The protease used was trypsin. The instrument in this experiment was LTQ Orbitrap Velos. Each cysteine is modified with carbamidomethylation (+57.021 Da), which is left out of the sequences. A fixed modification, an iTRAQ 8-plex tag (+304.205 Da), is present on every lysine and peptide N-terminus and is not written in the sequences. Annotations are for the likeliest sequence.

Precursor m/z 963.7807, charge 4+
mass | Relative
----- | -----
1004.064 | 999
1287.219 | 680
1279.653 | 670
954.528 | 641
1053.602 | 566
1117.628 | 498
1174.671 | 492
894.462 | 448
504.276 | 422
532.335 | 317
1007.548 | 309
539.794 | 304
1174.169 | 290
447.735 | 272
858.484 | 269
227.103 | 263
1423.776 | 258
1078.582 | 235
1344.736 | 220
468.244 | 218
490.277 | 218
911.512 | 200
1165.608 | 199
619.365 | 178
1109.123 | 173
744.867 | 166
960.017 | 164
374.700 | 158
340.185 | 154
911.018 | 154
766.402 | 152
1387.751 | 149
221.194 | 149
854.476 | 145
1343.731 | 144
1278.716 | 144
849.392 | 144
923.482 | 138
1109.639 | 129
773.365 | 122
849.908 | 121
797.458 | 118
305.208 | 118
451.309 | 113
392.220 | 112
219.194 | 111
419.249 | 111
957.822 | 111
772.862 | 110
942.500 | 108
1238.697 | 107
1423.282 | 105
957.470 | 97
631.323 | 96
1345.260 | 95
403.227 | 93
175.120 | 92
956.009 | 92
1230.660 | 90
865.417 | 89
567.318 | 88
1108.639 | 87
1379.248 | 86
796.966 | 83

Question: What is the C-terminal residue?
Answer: It is arginine (R).

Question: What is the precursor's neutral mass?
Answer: The neutral mass is 3851.094 Da, from (m/z − 1.00728) × 4.

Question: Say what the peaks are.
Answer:
  175.120 y1 +R
  403.227 y3 +EV
  796.966 y11^2
  854.476 y12^2 +D
  911.018 y13^2 +L
  954.528 y14^2 +S
  1004.064 y15^2 +V
  1053.602 y16^2 +V
  1117.628 y17^2 +Q
  1174.169 y18^2 +I
  1238.697 y19^2 +E
  1287.219 y20^2 +P
  858.484 y20^3
  1387.751 y22^2 +SN
  1423.282 y23^2 +A
  419.249 b1 +N
  532.335 b2 +I
  619.365 b3 +S
  766.402 b4 +M(ox)
  894.462 b5 +Q
  1007.548 b6 +I
  1078.582 b7 +A
  1165.608 b8 +S
  1279.653 b9 +N
  1108.639 y17-H2O^2
  1109.123 y17-NH3^2
  1278.716 y20-NH3^2
  1379.248 y22-NH3^2
  227.103 int. PE
  340.185 int. PEI
  468.244 int. PEIQ
  911.512 y13^2 M+1
  1174.671 y18^2 M+1
  1423.776 y23^2 M+1

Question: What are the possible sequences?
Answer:
  NISM(ox)QIASNPEIQVVSLDDISDLTKIEVR, 99%